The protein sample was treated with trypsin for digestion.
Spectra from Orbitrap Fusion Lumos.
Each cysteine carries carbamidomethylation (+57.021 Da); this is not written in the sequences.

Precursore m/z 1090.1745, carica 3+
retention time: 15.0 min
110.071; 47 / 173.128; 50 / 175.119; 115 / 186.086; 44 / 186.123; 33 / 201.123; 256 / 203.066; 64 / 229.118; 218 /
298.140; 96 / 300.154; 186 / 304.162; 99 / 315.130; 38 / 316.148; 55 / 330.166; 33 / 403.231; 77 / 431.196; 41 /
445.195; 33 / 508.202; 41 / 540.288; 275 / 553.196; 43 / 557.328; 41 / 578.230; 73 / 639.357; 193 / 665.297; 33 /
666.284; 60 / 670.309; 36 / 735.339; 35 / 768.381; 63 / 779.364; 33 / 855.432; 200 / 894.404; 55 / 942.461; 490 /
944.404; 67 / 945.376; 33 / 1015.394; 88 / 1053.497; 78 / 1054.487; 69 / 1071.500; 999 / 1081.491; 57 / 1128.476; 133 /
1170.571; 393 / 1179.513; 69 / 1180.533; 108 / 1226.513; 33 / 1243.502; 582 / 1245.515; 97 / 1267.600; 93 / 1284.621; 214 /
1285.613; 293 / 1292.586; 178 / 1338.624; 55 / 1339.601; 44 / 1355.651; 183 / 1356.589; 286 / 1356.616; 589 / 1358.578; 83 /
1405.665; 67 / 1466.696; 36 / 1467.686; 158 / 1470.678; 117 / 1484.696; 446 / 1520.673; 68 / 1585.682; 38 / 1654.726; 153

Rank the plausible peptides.
1. DLAMM(ox)IHDQGDLIDSIEANVESSEVHVER [probable]

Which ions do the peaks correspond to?
175.119 y1, 304.162 y2, 403.231 y3, 540.288 y4, 639.357 y5, 855.432 y7, 942.461 y8, 1071.500 y9, 1170.571 y10, 1284.621 y11, 1355.651 y12, 1484.696 y13, 229.118 b2, 300.154 b3, 431.196 b4, 578.230 b5, 1128.476 b10, 1243.502 b11, 1356.589 b12, 735.339 b13++, 1053.497 y9-H2O, 1054.487 y9-NH3, 1267.600 y11-NH3, 1338.624 y12-NH3, 1466.696 y13-H2O, 1467.686 y13-NH3, 1179.513 b11-CH4SO, 1292.586 b12-CH4SO, 1654.726 b15-NH3, 1356.616 b25-NH3++, 201.123 a2, 186.086 int. QG, 203.066 int. DS, 298.140 int. IDS-H2O, 315.130 int. EAN, 316.148 int. IDS, 330.166 int. SIE, 445.195 int. DSIE, 110.071 imm(H)

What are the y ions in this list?
y1, y2, y3, y4, y5, y7, y8, y9, y10, y11, y12 and y13.

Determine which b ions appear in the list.
b2, b3, b4, b5, b10, b11, b12 and b13.